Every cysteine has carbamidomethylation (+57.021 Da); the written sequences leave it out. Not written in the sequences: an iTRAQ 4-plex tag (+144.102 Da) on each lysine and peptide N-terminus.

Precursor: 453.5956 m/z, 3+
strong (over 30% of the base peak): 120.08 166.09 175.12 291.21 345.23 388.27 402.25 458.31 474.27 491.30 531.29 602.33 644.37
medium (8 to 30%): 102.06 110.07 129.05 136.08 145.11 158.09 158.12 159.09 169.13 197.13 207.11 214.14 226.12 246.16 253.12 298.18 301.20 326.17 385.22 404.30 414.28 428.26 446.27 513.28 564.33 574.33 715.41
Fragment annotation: immonium E 102.06, tag ion 145.11, y1-NH3 158.09, y1 175.12, a1 246.16, a3 446.27, b3 474.27, y4-H2O 513.28, y4 531.29, a4 574.33, b4 602.33, y5 644.37, b5 715.41
Suggested sequence: ELSQLLNEIR, probability 80%; or ELSQLLENIR, probability 15%
Measured neutral mass: 1357.765 Da

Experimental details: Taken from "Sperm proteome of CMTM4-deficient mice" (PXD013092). Sample from Mus musculus. The sample: material: sperm; itraq mix: Cmtm4 knockout and wild type. Proteolysis was carried out with trypsin. Run on Q Exactive.